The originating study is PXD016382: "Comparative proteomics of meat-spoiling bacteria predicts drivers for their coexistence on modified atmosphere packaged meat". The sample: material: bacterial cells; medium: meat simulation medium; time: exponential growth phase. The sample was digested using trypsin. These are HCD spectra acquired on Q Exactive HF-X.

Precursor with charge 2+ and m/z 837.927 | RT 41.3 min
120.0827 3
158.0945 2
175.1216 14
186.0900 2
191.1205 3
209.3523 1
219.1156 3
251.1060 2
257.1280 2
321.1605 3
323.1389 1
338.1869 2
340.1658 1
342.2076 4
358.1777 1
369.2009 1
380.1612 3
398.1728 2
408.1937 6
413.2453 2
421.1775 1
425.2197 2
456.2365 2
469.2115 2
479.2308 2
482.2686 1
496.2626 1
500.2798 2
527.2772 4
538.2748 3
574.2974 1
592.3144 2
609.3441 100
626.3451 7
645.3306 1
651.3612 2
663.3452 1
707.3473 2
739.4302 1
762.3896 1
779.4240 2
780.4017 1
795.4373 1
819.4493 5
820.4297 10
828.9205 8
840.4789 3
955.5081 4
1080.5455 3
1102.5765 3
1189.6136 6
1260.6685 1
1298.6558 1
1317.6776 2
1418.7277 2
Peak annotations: 175.1216 [y(1) +R], 369.2009 [y(3) +GH], 456.2365 [y(4) +S], 527.2772 [y(5) +A], 626.3451 [y(6) +V], 739.4302 [y(7) +I], 840.4789 [y(8) +T], 955.5081 [y(9) +D], 1102.5765 [y(10) +F], 1189.6136 [y(11) +S], 1317.6776 [y(13) +GA], 1418.7277 [y(14) +T], 186.0900 [b(2) +QG], 257.1280 [b(3) +A], 358.1777 [b(4) +T], 340.1658 [b(4)-H2O], 398.1728 [b(5)-NH3], 469.2115 [b(6)-NH3], 158.0945 [a(2)], 828.9205 [precursor-H2O++], 421.1775 [ASFD internal], 120.0827 [imm F]
Peptide matches:
- QGATGASFDTIVASGHR [99%]
Monoisotopic mass: 1673.8121 Da | Explained intensity: 30% | Cleavages seen: 13 of 16 | Measured neutral mass: 1673.839 Da | Residues the ladder does not order: Q1-G2, G5-A6, G15-H16